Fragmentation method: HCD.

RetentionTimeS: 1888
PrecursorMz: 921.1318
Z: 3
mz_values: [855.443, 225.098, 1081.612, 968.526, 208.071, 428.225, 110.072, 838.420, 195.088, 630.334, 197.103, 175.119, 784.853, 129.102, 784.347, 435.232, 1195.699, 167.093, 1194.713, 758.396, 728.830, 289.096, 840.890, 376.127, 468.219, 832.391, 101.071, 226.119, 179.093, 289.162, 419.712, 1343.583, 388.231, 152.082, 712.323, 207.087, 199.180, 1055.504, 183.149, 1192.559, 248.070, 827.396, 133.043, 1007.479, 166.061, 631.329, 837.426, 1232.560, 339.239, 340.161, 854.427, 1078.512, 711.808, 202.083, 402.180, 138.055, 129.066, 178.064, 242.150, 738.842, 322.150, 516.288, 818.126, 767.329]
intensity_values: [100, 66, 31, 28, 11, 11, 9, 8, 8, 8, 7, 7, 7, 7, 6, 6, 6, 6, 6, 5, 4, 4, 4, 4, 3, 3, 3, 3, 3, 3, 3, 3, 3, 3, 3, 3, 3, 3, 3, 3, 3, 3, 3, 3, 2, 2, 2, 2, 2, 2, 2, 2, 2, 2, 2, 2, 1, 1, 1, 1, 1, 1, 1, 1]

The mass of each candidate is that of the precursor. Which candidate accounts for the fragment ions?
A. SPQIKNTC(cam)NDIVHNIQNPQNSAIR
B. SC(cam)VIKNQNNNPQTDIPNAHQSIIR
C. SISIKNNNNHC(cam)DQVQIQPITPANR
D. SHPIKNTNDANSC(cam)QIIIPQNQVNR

(D)
b and y ions matched in the spectrum: 1 for A, 2 for B, 2 for C and 17 for D.

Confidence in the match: 99%
Assignments: y1+ 175.119, y2+ 289.162, y3+ 388.231, y4+ 516.288, y5+ 630.334, y6+ 758.396, y7+ 855.443, y7++ 428.225, y8+ 968.526, y9+ 1081.612, b2+ 225.098, b3+ 322.150, b4+ 435.232, b9+ 1007.479, b11+ 1192.559, b14++ 784.347, b15++ 840.890, y7-NH3+ 838.420, y7-NH3++ 419.712, b2-H2O+ 207.087, b13-NH3++ 711.808, a2+ 197.103, internal NS 202.083, internal PQ 226.119, internal QI 242.150, internal SC(cam) 248.070, internal C(cam)Q 289.096, internal PIK 339.239, internal PQN 340.161, internal SC(cam)Q 376.127, internal C(cam)QI 402.180, internal PQNQ 468.219, immonium Q 101.071, immonium H 110.072, immonium C(cam) 133.043, b14++ iso1 784.853